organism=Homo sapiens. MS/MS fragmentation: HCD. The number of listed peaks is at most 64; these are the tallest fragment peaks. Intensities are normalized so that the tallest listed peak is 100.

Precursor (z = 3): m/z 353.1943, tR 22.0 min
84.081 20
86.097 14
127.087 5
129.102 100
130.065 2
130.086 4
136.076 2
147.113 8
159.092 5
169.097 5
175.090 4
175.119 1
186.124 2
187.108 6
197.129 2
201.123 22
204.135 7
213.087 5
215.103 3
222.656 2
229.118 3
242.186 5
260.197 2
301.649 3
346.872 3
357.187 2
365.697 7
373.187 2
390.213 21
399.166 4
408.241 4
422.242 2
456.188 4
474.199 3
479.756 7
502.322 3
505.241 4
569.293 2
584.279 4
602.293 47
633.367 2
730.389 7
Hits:
- VDLKPDWGK, probability 0.99
Calculated mass: 1056.5604 Da
Protein: Stress-induced-phosphoprotein 1 (STIP1, P31948)
Residues: 65-73
Taxon: Homo sapiens
Neutral mass: 1056.561 Da
Order not fixed by the main ion series: none
Fragment assignments: 147.113 y1, 204.135 y2, 390.213 y3, 505.241 y4, 602.293 y5, 301.649 y5^2, 730.389 y6, 365.697 y6^2, 422.242 y7^2, 479.756 y8^2, 215.103 b2, 129.102 y1-H2O, 130.086 y1-NH3, 186.124 y2-H2O, 373.187 y3-NH3, 584.279 y5-H2O, 357.187 y6-NH3^2, 187.108 a2, 201.123 internal-DL-CO, 213.087 internal-PD, 229.118 internal-DL, 242.186 internal-LK, 399.166 internal-PDW, 456.188 internal-PDWG, 84.081 imm. K-NH3, 86.097 imm. L/I, 159.092 imm. W